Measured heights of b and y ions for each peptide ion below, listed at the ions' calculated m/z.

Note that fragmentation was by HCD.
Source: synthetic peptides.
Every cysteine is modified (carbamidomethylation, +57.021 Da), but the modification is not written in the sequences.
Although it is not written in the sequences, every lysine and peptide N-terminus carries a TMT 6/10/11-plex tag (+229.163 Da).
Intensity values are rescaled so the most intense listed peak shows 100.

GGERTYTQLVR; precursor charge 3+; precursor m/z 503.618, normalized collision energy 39
<pre>
175.119, 100% y_1
258.169, 1% y_4^2
274.187, 10% y_2
287.192, 3% b_1
308.692, 1% y_5^2
315.182, 25% b_4^2
344.213, 8% b_2
365.706, 4% b_5^2
387.271, 14% y_3
447.238, 6% b_6^2
473.256, 19% b_3
497.761, 16% b_7^2
515.330, 16% y_4
518.799, 11% y_8^2
561.791, 60% b_8^2
583.320, 1% y_9^2
611.831, 2% y_10^2
616.378, 23% y_5
618.333, 27% b_9^2
667.867, 13% b_10^2
779.441, 10% y_6
880.489, 9% y_7
1122.574, 2% b_8
</pre>

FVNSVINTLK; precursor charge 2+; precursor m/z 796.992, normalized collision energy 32
<pre>
376.276, 100% y_1
377.239, 89% b_1
476.307, 68% b_2
489.360, 37% y_2
590.350, 26% b_3
590.407, 15% y_3
677.382, 45% b_4
704.450, 78% y_4
776.450, 83% b_5
817.534, 84% y_5
889.534, 57% b_6
916.603, 26% y_6
1104.625, 27% b_8
1117.678, 70% y_8
1216.746, 54% y_9
1217.709, 46% b_9
</pre>

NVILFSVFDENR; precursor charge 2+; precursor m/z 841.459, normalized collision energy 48
<pre>
175.119, 34% y_1
289.162, 34% y_2
344.213, 100% b_1
418.204, 30% y_3
443.282, 58% b_2
533.231, 3% y_4
556.366, 39% b_3
669.450, 20% b_4
680.300, 2% y_5
816.518, 4% b_5
866.400, 2% y_7
903.550, 3% b_6
1126.553, 1% y_9
</pre>

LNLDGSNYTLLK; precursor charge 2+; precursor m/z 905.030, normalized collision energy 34
<pre>
343.254, 54% b_1
376.276, 98% y_1
457.297, 44% b_2
489.360, 44% y_2
570.381, 24% b_3
602.444, 24% y_3
685.408, 100% b_4
703.492, 23% y_4
742.430, 9% b_5
829.462, 10% b_6
866.555, 13% y_5
943.505, 17% b_7
980.598, 6% y_6
1067.630, 4% y_7
1106.568, 10% b_8
1124.651, 36% y_8
1207.616, 10% b_9
1239.678, 11% y_9
1320.700, 9% b_10
1352.762, 4% y_10
1433.784, 7% b_11
1466.805, 6% y_11
</pre>

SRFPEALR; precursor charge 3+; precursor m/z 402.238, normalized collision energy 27
<pre>
175.119, 59% y_1
237.155, 84% b_2^2
288.203, 8% y_2
293.171, 56% y_5^2
310.690, 19% b_3^2
317.202, 8% b_1
359.240, 50% y_3
366.706, 8% y_6^2
423.737, 54% b_5^2
444.756, 4% y_7^2
459.256, 82% b_6^2
488.283, 53% y_4
515.798, 91% b_7^2
585.336, 100% y_5
732.404, 19% y_6
917.504, 7% b_6
</pre>

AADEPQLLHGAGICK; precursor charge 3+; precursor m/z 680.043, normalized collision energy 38
<pre>
268.657, 1% y_2^2
301.207, 8% b_1
372.244, 7% b_2
376.276, 24% y_1
486.268, 35% y_7^2
487.271, 52% b_3
536.306, 40% y_2
542.810, 2% y_8^2
599.352, 1% y_9^2
602.830, 7% b_9^2
616.314, 100% b_4
631.341, 11% b_10^2
649.390, 8% y_3
666.859, 5% b_11^2
695.370, 6% b_12^2
706.412, 33% y_4
711.908, 3% y_11^2
713.367, 8% b_5
776.429, 2% y_12^2
777.449, 24% y_5
834.471, 80% y_6
841.425, 69% b_6
954.509, 37% b_7
971.529, 25% y_7
1067.593, 23% b_8
1084.614, 6% y_8
1197.698, 1% y_9
1204.652, 1% b_9
</pre>

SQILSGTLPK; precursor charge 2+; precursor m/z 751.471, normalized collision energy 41
<pre>
317.202, 34% b_1
376.276, 18% y_1
445.261, 76% b_2
473.328, 100% y_2
529.345, 1% y_8^2
558.345, 45% b_3
586.413, 8% y_3
671.429, 26% b_4
687.460, 3% y_4
744.482, 6% y_5
758.461, 14% b_5
815.482, 15% b_6
831.514, 9% y_6
916.530, 20% b_7
944.598, 5% y_7
1029.614, 5% b_8
1057.682, 1% y_8
</pre>

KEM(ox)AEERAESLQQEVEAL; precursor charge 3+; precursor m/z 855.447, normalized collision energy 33
<pre>
132.102, 77% y_1
203.139, 64% y_2
294.218, 5% b_1^2
332.182, 9% y_3
358.739, 18% b_2^2
532.297, 9% b_5^2
587.428, 9% b_1
716.471, 9% b_2
774.908, 14% b_9^2
818.424, 14% b_10^2
874.966, 23% b_11^2
938.996, 59% b_12^2
1003.025, 32% b_13^2
1063.586, 5% b_5
1067.546, 100% b_14^2
1117.080, 23% b_15^2
1181.602, 23% b_16^2
1217.120, 5% b_17^2
</pre>

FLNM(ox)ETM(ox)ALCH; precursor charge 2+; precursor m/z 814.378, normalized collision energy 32
<pre>
156.077, 100% y_1
316.107, 72% y_2
377.239, 14% b_1
429.191, 14% y_3
490.323, 13% b_2
500.229, 9% y_4
604.366, 14% b_3
647.264, 3% y_5
748.312, 2% y_6
751.401, 7% b_4
880.444, 13% b_5
981.491, 11% b_6
1128.527, 6% b_7
1199.564, 12% b_8
1312.648, 9% b_9
1472.678, 6% b_10
</pre>

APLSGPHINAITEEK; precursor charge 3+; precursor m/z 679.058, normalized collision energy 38
<pre>
301.207, 22% b_1
376.276, 29% y_1
398.260, 2% b_2
445.258, 100% b_7^2
501.800, 16% b_8^2
505.318, 20% y_2
511.344, 10% b_3
558.822, 46% b_9^2
594.340, 25% b_10^2
598.376, 12% b_4
634.361, 16% y_3
650.882, 2% b_11^2
655.398, 98% b_5
735.409, 55% y_4
752.450, 7% b_6
848.493, 22% y_5
867.983, 2% y_14^2
889.509, 9% b_7
919.530, 17% y_6
1033.573, 26% y_7
1146.657, 7% y_8
1283.716, 3% y_9
</pre>

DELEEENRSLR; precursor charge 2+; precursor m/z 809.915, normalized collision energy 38
<pre>
175.119, 73% y_1
288.203, 12% y_2
323.193, 8% y_5^2
345.197, 78% b_1
375.235, 36% y_3
387.714, 4% y_6^2
452.236, 9% y_7^2
474.240, 74% b_2
531.336, 10% y_4
573.299, 21% y_9^2
587.324, 33% b_3
622.801, 20% b_8^2
637.820, 100% y_10^2
645.379, 22% y_5
666.317, 15% b_9^2
716.366, 51% b_4
722.859, 29% b_10^2
774.422, 13% y_6
845.409, 41% b_5
903.464, 12% y_7
974.452, 30% b_6
1032.507, 5% y_8
1088.495, 10% b_7
1145.591, 5% y_9
1244.596, 3% b_8
1274.634, 8% y_10
1331.628, 3% b_9
</pre>

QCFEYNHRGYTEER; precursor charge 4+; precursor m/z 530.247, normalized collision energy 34
<pre>
120.081, 69% imm(F)
175.119, 22% y_1
304.162, 40% y_2
349.837, 2% y_8^3
358.229, 31% b_1
387.851, 2% y_9^3
433.204, 4% y_3
442.206, 9% y_10^3
455.723, 6% y_7^2
485.220, 2% y_11^3
518.259, 85% b_2
524.252, 31% y_8^2
534.252, 8% y_4
581.273, 52% y_9^2
662.805, 100% y_10^2
665.328, 22% b_3
727.326, 51% y_11^2
754.337, 7% y_6
794.370, 24% b_4
800.861, 12% y_12^2
</pre>

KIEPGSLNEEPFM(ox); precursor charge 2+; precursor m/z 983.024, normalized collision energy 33
<pre>
166.053, 32% y_1
313.122, 49% y_2
410.174, 100% y_3
535.834, 9% b_6^2
539.217, 2% y_4
587.428, 18% b_1
592.376, 7% b_7^2
649.398, 14% b_8^2
700.512, 8% b_2
713.919, 18% b_9^2
778.440, 23% b_10^2
826.967, 4% b_11^2
829.555, 26% b_3
900.501, 1% b_12^2
1070.661, 4% b_6
1183.745, 3% b_7
1297.788, 3% b_8
1426.831, 4% b_9
1555.873, 5% b_10
</pre>

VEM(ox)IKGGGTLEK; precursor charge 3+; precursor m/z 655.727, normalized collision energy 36
<pre>
329.239, 90% b_1
376.276, 88% y_1
458.281, 83% b_2
505.318, 43% y_2
538.333, 18% b_5^2
566.844, 6% b_6^2
595.354, 8% b_7^2
605.317, 11% b_3
618.402, 45% y_3
624.390, 65% y_8^2
674.389, 11% b_9^2
680.932, 48% y_9^2
718.401, 7% b_4
719.450, 19% y_4
730.931, 8% b_10^2
754.450, 14% y_10^2
776.472, 24% y_5
795.452, 20% b_11^2
818.971, 30% y_11^2
833.493, 32% y_6
890.514, 100% y_7
1075.659, 2% b_5
1189.702, 2% b_7
1247.772, 8% y_8
</pre>